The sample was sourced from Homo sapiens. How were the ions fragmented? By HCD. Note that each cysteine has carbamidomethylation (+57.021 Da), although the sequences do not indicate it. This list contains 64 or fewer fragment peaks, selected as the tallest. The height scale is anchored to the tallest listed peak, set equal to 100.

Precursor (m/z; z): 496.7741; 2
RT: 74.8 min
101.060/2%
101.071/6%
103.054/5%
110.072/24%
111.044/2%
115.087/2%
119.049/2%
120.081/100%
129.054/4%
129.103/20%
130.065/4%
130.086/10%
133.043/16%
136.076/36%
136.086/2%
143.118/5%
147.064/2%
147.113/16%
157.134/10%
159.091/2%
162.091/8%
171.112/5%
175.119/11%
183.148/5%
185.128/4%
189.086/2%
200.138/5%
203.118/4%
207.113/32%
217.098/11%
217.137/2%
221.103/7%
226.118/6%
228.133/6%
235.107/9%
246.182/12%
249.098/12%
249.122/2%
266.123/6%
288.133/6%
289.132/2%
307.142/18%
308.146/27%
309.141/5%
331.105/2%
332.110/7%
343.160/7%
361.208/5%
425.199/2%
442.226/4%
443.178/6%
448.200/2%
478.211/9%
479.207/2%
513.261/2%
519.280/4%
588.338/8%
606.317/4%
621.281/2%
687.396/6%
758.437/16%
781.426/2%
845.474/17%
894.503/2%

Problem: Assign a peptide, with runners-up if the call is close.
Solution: FSAVNLDVK - 99%

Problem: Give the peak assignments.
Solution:
| m/z | ion |
|---|---|
| 120.081 | imm F |
| 207.113 | a2 |
| 129.103 | y1-H2O |
| 845.474 | y8 |
| 758.437 | y7 |
| 147.113 | y1 |
| 246.182 | y2 |
| 217.098 | b2-H2O |
| 130.086 | y1-NH3 |
| 235.107 | b2 |
| 588.338 | y5 |
| 343.160 | internal NLD |
| 228.133 | internal NL |
| 288.133 | b3-H2O |
| 687.396 | y6 |
| 143.118 | internal AV-CO |
| 200.138 | internal NL-CO |
| 361.208 | y3 |
| 171.112 | internal AV |

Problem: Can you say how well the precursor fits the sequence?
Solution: The m/z should be 496.7742 in theory, so the error is -0.2 ppm.

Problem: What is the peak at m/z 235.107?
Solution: m/z 235.107: b2, the first 2 residues (FS), charge 1+.

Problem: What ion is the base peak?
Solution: Identity of m/z 120.081: imm F - the immonium ion of phenylalanine.